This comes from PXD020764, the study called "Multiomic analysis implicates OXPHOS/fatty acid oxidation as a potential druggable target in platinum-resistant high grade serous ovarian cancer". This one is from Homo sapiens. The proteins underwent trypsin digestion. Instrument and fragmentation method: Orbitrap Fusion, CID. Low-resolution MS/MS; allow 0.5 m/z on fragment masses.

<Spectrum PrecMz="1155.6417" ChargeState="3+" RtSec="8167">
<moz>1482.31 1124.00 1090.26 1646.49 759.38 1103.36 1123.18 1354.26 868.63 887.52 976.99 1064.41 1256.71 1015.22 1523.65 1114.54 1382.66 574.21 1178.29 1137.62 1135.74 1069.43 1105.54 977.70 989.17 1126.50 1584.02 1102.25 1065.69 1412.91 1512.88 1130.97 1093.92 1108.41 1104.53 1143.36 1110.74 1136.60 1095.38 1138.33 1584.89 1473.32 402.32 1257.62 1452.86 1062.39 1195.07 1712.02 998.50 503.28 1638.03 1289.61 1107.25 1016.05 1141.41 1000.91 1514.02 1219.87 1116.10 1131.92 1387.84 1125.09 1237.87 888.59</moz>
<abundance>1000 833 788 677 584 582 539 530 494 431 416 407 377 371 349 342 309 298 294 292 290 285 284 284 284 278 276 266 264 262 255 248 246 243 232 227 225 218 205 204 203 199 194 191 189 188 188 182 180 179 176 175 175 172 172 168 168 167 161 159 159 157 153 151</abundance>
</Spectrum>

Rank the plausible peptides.
[TMT6plex]-LIAGNK[Acetyl]PVSFLTAQQLQQLQQQGQATQVR
Conf.: 99%

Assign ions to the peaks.
402.32 is y3, 503.28 is y4, 574.21 is y5, 759.38 is y7, 868.63 is b6, 887.52 is y8, 888.59 is y8 isotope, 976.99 is y17(2+) or b16(2+), 1015.22 is y9, 1016.05 is y9 isotope, 1064.41 is b8, 1105.54 is b18(2+), 1126.50 is y10-NH3, 1143.36 is y10, 1256.71 is y11, 1257.62 is y11 isotope, 1289.61 is b21(2+), 1354.26 is b22(2+), 1382.66 is b23(2+), 1482.31 is b25(2+), 1512.88 is b12 or y13, 1584.02 is b13, 1584.89 is b13 isotope, 1712.02 is b14

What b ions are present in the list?
b6, b8, b13, b14, b18, b21, b22, b23 and b25.

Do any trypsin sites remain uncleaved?
None were missed.

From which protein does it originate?
Nuclear factor related to kappa-B-binding protein (NFRKB, Q6P4R8), residues 1232 to 1260.